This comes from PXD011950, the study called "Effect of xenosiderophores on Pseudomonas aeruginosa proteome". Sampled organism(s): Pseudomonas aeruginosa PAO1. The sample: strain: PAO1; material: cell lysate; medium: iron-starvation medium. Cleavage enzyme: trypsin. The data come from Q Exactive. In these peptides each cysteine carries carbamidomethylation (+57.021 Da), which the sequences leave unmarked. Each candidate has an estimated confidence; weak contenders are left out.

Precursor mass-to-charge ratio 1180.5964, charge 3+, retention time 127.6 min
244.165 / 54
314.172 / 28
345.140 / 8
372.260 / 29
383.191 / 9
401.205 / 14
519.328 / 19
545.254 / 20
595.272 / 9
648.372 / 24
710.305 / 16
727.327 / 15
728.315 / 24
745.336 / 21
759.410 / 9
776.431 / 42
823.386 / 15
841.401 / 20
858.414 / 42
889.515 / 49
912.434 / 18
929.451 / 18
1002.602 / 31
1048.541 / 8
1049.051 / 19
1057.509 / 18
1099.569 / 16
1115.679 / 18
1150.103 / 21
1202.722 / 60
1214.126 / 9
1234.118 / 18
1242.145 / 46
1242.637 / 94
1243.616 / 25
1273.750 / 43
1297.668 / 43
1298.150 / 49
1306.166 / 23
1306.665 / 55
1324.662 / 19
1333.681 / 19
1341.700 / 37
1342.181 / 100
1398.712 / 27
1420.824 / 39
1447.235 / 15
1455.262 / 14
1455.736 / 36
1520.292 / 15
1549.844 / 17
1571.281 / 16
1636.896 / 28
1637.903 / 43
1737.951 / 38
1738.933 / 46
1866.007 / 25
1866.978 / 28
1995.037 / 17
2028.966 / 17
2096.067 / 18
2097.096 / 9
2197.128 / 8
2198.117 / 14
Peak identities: y2 +PK (244.165); y3 +K (372.260); y4 +F (519.328); y5 +E (648.372); y6 +Q (776.431); y7 +L (889.515); y8 +L (1002.602); y9 +L (1115.679); y10 +S (1202.722); y11 +A (1273.750); y12 +F (1420.824); y13 +E (1549.844); y14 +S (1636.896); y15 +T (1737.951); y16 +Q (1866.007); y17 +E (1995.037); y18 +T (2096.067); y18++ (1048.541); y19 +T (2197.128); y22++ +GQT (1242.145); y23++ +Q (1306.166); y24++ +A (1341.700); y26++ +NL (1455.262); b3 +AEL (314.172); b4 +S (401.205); b7 +TEN (745.336); b8 +L (858.414); b9 +A (929.451); b10 +Q (1057.509); y6-NH3 (759.410); y23-NH3++ (1297.668); b4-H2O (383.191); b7-H2O (727.327); b7-NH3 (728.315); b8-NH3 (841.401); b9-NH3 (912.434); internal TEN (345.140); y18++ iso1 (1049.051); y22++ iso1 (1242.637); y23++ iso1 (1306.665); y14 iso1 (1637.903); y19 iso1 (2198.117)
Assignment: AELSTENLAQGQTTTEQTSEFASLLLQEFKPK [0.99]
Elemental formula: C154H247N39O56 | Monoisotopic mass: 3538.7679 Da | Error: -0.1 ppm | Intensity explained: 69% | Measured neutral mass: 3538.767 Da | Residues the ladder does not order: A1-L3, T5-E6, G11-T13, P31-K32